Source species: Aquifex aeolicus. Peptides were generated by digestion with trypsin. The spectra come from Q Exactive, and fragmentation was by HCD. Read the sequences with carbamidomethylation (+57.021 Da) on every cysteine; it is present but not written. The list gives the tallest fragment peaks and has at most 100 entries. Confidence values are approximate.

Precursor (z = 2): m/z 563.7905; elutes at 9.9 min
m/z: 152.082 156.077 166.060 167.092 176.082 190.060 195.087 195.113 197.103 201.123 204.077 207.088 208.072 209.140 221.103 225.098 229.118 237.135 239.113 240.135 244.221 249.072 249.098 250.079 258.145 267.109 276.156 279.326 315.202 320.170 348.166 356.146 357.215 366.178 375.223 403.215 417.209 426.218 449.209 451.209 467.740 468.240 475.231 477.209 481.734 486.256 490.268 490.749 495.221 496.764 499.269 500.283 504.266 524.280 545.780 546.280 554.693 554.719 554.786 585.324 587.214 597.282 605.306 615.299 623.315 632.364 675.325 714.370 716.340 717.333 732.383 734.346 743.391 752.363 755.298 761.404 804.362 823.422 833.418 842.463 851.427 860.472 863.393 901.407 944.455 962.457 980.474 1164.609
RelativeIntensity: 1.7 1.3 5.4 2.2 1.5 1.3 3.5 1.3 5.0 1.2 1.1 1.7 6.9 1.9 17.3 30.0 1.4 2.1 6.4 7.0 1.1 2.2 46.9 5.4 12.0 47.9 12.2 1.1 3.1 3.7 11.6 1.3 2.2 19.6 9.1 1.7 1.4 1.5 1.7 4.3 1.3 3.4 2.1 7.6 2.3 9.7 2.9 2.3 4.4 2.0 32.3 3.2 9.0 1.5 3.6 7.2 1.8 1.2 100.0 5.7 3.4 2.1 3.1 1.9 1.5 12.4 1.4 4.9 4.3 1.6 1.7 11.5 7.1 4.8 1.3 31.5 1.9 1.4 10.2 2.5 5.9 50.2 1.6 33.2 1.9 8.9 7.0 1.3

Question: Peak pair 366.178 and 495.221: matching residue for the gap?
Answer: The residue mass of glutamate (E) is 129.043, which matches the gap of 129.043.

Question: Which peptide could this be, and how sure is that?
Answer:
* EHVEKEVEK (prob. 99%)

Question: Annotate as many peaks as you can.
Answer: int(VE-CO) 201.123; int(HV-CO) 209.140; int(VE) 229.118; int(HV) 237.135; a2 239.113; b2-H2O 249.098; y2-H2O 258.145; b2 267.109; y2 276.156; b3-H2O 348.166; y3-H2O 357.215; b3 366.178; y3 375.223; b7-H2O++ 417.209; b7++ 426.218; b4-H2O 477.209; b8-H2O++ 481.734; y4-H2O 486.256; y8-H2O++ 490.268; b4 495.221; y8++ 499.269; y4 504.266; p-H2O++ 554.786; b5-H2O 605.306; b5 623.315; y5 632.364; b6-H2O 734.346; y6-H2O 743.391; b6 752.363; y6 761.404; b7-H2O 833.418; y7-H2O 842.463; b7 851.427; y7 860.472; b8-H2O 962.457; b8 980.474

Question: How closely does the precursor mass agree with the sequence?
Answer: Error -0.1 ppm vs. calculated m/z 563.7906.

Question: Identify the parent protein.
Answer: Fructose-1,6-bisphosphate aldolase/phosphatase (fbp, O67659), residues 31 to 39.